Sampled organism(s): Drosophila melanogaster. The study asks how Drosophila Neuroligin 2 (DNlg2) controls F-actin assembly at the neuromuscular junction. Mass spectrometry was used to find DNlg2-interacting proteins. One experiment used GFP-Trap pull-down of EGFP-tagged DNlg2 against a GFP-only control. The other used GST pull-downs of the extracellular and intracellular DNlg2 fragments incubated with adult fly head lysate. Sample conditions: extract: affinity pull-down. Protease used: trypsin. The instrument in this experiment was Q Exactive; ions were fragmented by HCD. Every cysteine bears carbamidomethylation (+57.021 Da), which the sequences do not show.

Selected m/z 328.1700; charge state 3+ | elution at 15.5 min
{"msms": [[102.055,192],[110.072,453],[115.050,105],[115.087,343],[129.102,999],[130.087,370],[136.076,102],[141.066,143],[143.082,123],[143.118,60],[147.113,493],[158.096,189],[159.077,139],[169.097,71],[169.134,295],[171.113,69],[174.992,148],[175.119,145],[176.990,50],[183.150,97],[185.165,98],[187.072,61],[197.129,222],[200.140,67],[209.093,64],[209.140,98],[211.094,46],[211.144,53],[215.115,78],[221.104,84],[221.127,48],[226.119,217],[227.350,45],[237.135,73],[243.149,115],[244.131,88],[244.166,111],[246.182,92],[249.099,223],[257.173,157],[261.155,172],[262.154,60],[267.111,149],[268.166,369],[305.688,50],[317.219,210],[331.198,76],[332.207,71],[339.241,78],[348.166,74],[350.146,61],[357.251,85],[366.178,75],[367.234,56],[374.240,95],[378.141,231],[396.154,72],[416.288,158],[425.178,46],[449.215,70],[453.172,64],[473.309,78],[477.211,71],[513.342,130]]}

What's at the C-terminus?
Lysine (K).

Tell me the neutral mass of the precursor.
Applying (m/z − 1.00728) × 3 yields 981.488 Da.

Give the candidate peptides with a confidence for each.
{"GGEEHVLNK": "almost certain, 99%"}

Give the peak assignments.
immonium E at 102.055, immonium H at 110.072, b2 at 115.050, y1-H2O at 129.102, y1-NH3 at 130.087, y1 at 147.113, y2-NH3 at 244.131, y2 at 261.155, y5^2 at 305.688, internal EHV-H2O at 348.166, internal EHV at 366.178, y3 at 374.240, internal EEH-H2O at 378.141, internal EEH at 396.154, internal GEEH at 453.172, y4 at 473.309

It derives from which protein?
Larval serum protein 2 (Lsp2, Q24388), residues 244 to 252.

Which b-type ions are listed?
b2.

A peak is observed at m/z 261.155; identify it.
Identity of m/z 261.155: y2 - the last 2 residues (NK), charge 1+.